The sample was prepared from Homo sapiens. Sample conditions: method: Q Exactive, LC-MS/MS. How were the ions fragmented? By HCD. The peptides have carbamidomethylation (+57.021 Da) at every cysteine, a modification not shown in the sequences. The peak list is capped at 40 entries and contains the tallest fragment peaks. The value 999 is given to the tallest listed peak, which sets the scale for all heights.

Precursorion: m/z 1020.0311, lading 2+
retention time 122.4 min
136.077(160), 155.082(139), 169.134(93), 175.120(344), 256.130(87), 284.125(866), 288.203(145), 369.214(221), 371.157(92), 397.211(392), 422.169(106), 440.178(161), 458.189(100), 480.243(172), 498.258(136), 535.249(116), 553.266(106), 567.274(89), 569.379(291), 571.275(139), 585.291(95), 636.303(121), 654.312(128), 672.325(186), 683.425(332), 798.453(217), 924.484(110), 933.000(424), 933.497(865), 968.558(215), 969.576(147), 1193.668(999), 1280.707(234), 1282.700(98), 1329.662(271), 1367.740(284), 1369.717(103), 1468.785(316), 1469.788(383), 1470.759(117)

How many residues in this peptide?
20 residues long.

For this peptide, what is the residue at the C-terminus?
Arginine, symbol R.

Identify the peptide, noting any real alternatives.
* SSPGEITSSPQGLDNPALLR	0.99

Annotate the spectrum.
internal PG = 155.082; y1 = 175.120; internal PGE = 284.125; y2 = 288.203; internal SPGE = 371.157; internal PGEI = 397.211; b5-H2O = 440.178; b5 = 458.189; internal PGEIT = 498.258; b6-H2O = 553.266; y5 = 569.379; b6 = 571.275; internal PGEITS = 585.291; b7-H2O = 654.312; b7 = 672.325; y6 = 683.425; y7 = 798.453; y18-NH3^2 = 924.484; y18^2 = 933.000; y18^2+i = 933.497; y9 = 968.558; y11 = 1193.668; y12 = 1280.707; y13 = 1367.740; y14 = 1468.785; y14+i = 1469.788

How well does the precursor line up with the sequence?
From the calculated m/z, 1020.0238, an error of +7.1 ppm follows.

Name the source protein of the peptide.
Protein DDI1 homolog 2 (DDI2, Q5TDH0), residues 120 to 139.